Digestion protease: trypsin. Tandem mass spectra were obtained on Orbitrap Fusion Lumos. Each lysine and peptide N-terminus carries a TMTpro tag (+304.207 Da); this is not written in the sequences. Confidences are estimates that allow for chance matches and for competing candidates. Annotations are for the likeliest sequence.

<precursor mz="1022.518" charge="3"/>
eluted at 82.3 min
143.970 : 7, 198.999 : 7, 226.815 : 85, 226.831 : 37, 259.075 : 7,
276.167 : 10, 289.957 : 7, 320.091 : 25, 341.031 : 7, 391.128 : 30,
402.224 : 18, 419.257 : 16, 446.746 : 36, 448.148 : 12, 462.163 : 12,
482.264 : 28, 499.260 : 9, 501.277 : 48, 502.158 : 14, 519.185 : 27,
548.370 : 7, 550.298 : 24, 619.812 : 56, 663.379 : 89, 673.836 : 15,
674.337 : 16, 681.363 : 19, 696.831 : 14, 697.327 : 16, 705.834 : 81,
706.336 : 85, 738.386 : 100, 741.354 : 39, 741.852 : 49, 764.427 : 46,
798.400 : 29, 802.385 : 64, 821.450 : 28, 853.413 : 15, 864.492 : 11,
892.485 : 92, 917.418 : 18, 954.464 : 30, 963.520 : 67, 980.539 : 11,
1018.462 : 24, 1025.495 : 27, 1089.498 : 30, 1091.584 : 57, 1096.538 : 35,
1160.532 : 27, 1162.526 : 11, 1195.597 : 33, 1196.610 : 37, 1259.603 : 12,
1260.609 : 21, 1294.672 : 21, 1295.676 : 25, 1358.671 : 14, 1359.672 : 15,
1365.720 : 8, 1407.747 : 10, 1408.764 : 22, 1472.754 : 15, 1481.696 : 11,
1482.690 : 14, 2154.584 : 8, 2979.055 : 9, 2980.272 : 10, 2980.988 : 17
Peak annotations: 276.167 = y2 +TR, 501.277 = y4 +PQ, 802.385 = y7 +GPM[Oxidation], 917.418 = y8 +D, 1018.462 = y9 +T, 1089.498 = y10 +A, 1160.532 = y11 +A, 1259.603 = y12 +V, 1358.671 = y13 +V, 419.257 = b1 +N, 550.298 = b2 +M, 663.379 = b3 +I, 764.427 = b4 +T, 821.450 = b5 +G, 892.485 = b6 +A, 963.520 = b7 +A, 1091.584 = b8 +Q, 1481.696 = b12, 681.363 = y6-CH4SO, 738.386 = y7-CH4SO, 853.413 = y8-CH4SO, 954.464 = y9-CH4SO, 1025.495 = y10-CH4SO, 1096.538 = y11-CH4SO, 1195.597 = y12-CH4SO, 1294.672 = y13-CH4SO, 864.492 = a6, 320.091 = internal M[Oxidation]DG, 391.128 = internal QM[Oxidation]D, 448.148 = internal QM[Oxidation]DG, 462.163 = internal AQM[Oxidation]D, 1196.610 = y12-CH4SO M+1, 1295.676 = y13-CH4SO M+1, 1359.672 = y13 M+1, 1482.690 = b12 M+1
Best match: NMITGAAQM[Oxidation]DGAILVVAATDGPM[Oxidation]PQTR (99%)
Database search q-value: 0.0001; Observed mass: 3064.532 Da; Residues whose order the peaks leave open: M9-A12, G21-M23, P24-Q25, T26-R27